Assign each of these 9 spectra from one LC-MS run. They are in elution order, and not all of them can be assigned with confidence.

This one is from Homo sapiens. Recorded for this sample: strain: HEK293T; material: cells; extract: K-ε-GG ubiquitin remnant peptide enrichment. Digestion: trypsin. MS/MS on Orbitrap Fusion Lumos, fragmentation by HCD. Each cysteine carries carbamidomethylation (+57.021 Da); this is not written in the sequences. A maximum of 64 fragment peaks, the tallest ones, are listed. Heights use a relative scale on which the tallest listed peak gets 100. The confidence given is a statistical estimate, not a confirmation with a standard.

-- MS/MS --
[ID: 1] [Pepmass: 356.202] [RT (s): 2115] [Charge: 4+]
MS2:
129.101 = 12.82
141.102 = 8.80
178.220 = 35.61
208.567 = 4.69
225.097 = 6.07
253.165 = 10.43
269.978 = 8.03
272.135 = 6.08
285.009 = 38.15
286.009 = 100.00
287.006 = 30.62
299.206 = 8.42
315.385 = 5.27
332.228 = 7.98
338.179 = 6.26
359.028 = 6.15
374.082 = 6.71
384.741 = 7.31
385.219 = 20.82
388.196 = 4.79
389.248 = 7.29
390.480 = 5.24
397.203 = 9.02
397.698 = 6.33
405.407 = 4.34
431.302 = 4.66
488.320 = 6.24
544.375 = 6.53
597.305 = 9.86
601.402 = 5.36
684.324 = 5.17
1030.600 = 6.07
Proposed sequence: LRDPDSHIVK(gg)K, very strong
Formula: C61H104N20O19; Precursor neutral mass: 1420.779 Da
Peaks accounted for: b3 = 385.219, y1-H2O = 129.101, b2-NH3 = 253.165, b5 = 597.305, y2 = 389.248, y3 = 488.320, y4 = 601.402, b6 = 684.324

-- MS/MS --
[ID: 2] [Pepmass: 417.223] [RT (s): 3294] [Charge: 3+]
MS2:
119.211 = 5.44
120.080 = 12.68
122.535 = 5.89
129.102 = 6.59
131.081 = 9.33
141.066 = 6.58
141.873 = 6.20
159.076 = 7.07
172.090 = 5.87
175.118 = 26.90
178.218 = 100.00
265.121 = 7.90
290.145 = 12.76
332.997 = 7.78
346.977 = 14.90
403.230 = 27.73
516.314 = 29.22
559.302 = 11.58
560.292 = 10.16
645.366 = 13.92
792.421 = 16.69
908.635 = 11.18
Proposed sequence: ASGK(gg)FELLDR, very strong
Formula: C54H88N16O18; Precursor neutral mass: 1248.647 Da
Peaks accounted for: y4 = 516.314, y3 = 403.230, y1 = 175.118, y6 = 792.421, y2 = 290.145, imm(F) = 120.080, a2 = 131.081, b2 = 159.076, b2-H2O = 141.066

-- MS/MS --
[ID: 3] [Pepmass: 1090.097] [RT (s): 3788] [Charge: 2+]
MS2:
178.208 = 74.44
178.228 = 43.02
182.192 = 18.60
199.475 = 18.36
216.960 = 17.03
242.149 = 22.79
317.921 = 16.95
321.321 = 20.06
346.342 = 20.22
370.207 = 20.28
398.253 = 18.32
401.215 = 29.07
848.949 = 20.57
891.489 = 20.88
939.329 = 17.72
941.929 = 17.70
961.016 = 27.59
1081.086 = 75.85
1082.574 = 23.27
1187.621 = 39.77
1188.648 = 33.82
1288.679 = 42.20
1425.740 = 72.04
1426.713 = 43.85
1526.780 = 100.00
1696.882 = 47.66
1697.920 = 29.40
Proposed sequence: GAIQLGITHTVGSLSTK(gg)PER, strong
Formula: C93H159N29O31; Precursor neutral mass: 2178.179 Da
Peaks accounted for: y13 = 1526.780, p-H2O 2+ = 1081.086, y12 = 1425.740, y15 = 1696.882, y11 = 1288.679, y10 = 1187.621, y3 = 401.215, y17-NH3 2+ = 961.016, b3 = 242.149, b9 = 891.489, y15 2+ = 848.949, b4 = 370.207

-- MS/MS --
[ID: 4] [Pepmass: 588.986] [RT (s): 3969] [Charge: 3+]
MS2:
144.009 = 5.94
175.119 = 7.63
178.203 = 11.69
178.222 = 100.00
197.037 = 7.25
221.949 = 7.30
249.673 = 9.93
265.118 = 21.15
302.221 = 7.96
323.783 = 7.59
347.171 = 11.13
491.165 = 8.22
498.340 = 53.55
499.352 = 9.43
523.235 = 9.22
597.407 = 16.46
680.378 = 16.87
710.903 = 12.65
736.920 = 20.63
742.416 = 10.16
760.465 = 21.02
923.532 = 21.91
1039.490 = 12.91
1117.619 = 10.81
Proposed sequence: EYLK(gg)GHYYVPLLR, very strong
Formula: C84H125N21O21; Precursor neutral mass: 1763.936 Da
Peaks accounted for: y4 = 498.340, y7 = 923.532, a2 = 265.118, y6 = 760.465, y11 2+ = 736.920, y10 2+ = 680.378, y5 = 597.407, y9 = 1117.619, y4 2+ = 249.673, y1 = 175.119

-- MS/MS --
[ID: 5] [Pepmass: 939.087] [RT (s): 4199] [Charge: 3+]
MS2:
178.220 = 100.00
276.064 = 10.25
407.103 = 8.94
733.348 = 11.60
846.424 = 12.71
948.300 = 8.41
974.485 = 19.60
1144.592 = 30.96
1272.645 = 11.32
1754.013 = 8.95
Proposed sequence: CDMCSNYEK(gg)QLQGIQIQEAETR, strong
Formula: C113H183N35O43S3; Precursor neutral mass: 2814.239 Da
Peaks accounted for: y10 = 1144.592, y8 = 974.485, y7 = 846.424, y6 = 733.348, y11 = 1272.645, b2 = 276.064, b3 = 407.103

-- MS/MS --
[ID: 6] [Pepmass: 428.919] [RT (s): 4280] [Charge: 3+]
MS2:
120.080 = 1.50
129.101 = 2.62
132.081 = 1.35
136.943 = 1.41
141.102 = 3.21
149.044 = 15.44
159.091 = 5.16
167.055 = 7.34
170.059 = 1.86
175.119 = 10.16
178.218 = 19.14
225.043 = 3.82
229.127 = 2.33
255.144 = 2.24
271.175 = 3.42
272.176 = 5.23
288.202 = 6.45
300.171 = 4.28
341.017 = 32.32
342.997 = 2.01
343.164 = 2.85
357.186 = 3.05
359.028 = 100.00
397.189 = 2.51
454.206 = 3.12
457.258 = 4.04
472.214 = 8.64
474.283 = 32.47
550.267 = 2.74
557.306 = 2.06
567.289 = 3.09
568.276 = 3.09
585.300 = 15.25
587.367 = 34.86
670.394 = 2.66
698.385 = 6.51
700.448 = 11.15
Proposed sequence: K(gg)NDLIIWIR, very strong
Formula: C59H97N17O15; Precursor neutral mass: 1283.735 Da
Peaks accounted for: y4 = 587.367, y3 = 474.283, b4 = 585.300, y5 = 700.448, y1 = 175.119, b3 = 472.214, b5 = 698.385, y2 = 288.202, internal-IW-CO = 272.176, imm(W) = 159.091, internal-IW = 300.171, y3-NH3 = 457.258, y2-NH3 = 271.175, b3-H2O = 454.206, b4-NH3 = 568.276, b4-H2O = 567.289, b2 = 357.186, y3-NH3 2+ = 229.127, a4 = 557.306

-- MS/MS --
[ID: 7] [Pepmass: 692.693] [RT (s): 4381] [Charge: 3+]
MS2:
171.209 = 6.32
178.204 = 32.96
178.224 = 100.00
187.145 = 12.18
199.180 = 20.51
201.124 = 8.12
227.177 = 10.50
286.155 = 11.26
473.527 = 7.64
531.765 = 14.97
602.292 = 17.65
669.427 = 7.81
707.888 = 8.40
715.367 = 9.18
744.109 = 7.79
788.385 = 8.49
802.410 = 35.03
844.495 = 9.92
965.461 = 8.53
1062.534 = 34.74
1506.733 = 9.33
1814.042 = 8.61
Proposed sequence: LITK(gg)DLSEPYSIYTYR, strong
Formula: C95H146N22O30; Precursor neutral mass: 2075.057 Da
Peaks accounted for: y6 = 802.410, y8 = 1062.534, a2 = 199.180, y4 = 602.292, y8 2+ = 531.765, b2 = 227.177, y12 = 1506.733, y5 = 715.367, y7 = 965.461, internal-LS = 201.124

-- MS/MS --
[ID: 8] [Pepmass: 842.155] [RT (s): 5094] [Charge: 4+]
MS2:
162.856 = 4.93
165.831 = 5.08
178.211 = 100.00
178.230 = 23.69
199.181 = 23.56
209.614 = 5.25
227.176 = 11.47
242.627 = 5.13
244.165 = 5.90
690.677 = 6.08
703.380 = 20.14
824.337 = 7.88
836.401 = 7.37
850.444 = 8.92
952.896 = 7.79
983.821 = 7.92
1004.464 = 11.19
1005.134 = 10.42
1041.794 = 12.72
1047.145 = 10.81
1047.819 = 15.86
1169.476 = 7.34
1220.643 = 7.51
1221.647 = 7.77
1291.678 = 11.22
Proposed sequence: ILQEYVEHQVDDAMM(ox)ANAAQK(gg)FPFNTPK, weak; or ILQEYVEHQVDDAM(ox)MANAAQK(gg)FPFNTPK, weak
Precursor neutral mass: 3364.591 Da
Peaks accounted for (first sequence): a2 = 199.181, y6 = 703.380, b2 = 227.176, y10 = 1291.678, y25 3+ = 1004.464, y26 3+ = 1047.145, y7 = 850.444, b10-H2O = 1221.647, y9 = 1220.643, b14 2+ = 836.401, y2 = 244.165

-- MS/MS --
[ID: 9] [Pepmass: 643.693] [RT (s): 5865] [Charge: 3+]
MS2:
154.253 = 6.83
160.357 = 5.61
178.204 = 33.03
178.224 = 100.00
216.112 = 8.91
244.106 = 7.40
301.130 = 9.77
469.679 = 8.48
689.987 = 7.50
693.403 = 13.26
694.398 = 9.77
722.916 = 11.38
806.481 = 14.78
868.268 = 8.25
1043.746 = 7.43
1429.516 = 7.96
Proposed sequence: GWGALPAEDLLLYLK(gg)R, strong
Formula: C90H141N23O24; Precursor neutral mass: 1928.057 Da
Peaks accounted for: y5 = 806.481, y4 = 693.403, y11 2+ = 722.916, b3 = 301.130, a2 = 216.112, b2 = 244.106